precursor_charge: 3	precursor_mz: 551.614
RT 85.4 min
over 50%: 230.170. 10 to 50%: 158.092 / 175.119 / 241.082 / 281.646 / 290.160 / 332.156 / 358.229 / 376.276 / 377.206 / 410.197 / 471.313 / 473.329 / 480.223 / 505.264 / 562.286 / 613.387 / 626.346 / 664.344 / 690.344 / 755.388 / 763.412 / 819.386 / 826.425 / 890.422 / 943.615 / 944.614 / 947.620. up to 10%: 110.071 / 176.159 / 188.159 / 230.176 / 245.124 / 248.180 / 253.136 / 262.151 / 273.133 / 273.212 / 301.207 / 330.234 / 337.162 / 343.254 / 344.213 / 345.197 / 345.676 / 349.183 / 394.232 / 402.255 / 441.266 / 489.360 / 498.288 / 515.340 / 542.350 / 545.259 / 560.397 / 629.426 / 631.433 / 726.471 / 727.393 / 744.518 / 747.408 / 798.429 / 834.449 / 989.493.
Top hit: [TMT6plex]-M[Oxidation]QGQEAVLAMSSR
Chance of being right: 0.99
Chemical formula: C64[13C]4H118N19[15N]O23S2; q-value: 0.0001; Neutral mass: 1651.820 Da; Residues the ladder does not order: L8-A9
Marked peaks: 175.119: y(1)+ | 262.151: y(2)+ | 349.183: y(3)+ | 480.223: y(4)+ | 664.344: y(6)+ | 763.412: y(7)+ | 834.449: y(8)+ | 377.206: b(1)+ | 505.264: b(2)+ | 562.286: b(3)+ | 690.344: b(4)+ | 819.386: b(5)+ | 890.422: b(6)+ | 989.493: b(7)+ | 158.092: y(1)-NH3+ | 245.124: y(2)-NH3+ | 332.156: y(3)-NH3+ | 441.266: b(2)-CH4SO+ | 498.288: b(3)-CH4SO+ | 545.259: b(3)-NH3+ | 626.346: b(4)-CH4SO+ | 755.388: b(5)-CH4SO+ | 826.425: b(6)-CH4SO+ | 230.170: whole tag

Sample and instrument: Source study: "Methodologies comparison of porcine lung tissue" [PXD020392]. The analysed material came from Sus scrofa domesticus. The protease used was trypsin. Instrument and fragmentation method: Orbitrap Fusion Lumos, HCD.